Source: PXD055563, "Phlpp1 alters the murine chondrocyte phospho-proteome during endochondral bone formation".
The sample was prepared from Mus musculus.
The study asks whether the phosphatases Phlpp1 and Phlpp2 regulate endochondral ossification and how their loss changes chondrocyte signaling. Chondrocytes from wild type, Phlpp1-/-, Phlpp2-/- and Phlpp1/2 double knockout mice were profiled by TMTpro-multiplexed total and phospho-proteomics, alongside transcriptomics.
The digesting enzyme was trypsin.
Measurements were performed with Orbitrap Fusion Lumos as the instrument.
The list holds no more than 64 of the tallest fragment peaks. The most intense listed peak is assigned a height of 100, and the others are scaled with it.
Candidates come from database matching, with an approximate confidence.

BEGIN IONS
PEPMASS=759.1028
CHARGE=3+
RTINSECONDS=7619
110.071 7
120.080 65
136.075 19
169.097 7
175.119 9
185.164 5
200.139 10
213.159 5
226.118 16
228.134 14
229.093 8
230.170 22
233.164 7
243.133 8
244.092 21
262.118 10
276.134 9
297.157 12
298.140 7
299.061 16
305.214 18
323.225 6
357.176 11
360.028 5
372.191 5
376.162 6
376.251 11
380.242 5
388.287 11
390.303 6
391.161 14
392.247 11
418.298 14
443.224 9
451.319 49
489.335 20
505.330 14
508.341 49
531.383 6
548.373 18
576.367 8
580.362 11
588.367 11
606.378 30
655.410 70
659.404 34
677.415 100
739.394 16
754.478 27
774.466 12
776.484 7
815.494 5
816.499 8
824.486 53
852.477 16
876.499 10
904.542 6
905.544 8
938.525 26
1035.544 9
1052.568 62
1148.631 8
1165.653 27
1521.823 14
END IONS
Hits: {"[TMTpro]-SLTAFNNLENLVFGK[TMTpro]": "confident, 99%"}
Modifications: a TMTpro tag on the N-terminus and a TMTpro tag on K15 | Molecular formula: C92[13C]14H169N21[15N]4O29 | Calculated monoisotopic mass: 2274.2869 Da | Precursor mass error: -0.2 ppm | Explained intensity: 68% | Backbone bonds with an ion: 12 of 14 | Organism: Mus musculus | Neutral mass: 2274.287 Da
Peak labels: 120.080 (immonium F) | 185.164 (internal-LV-CO) | 200.139 (internal-NL-CO) | 213.159 (internal-LV) | 228.134 (internal-NL) | 229.093 (internal-NN) | 243.133 (internal-LE) | 244.092 (internal-EN) | 262.118 (internal-FN) | 305.214 (tag ion) | 357.176 (internal-NLE) | 376.162 (internal-FNN) | 392.247 (b1) | 451.319 (y1) | 505.330 (b2) | 508.341 (y2) | 588.367 (b3-H2O) | 606.378 (b3) | 655.410 (y3) | 659.404 (b4-H2O) | 677.415 (b4) | 754.478 (y4) | 824.486 (b5) | 938.525 (b6) | 1035.544 (b7-NH3) | 1052.568 (b7) | 1148.631 (b8-NH3) | 1165.653 (b8) | 1521.823 (b11)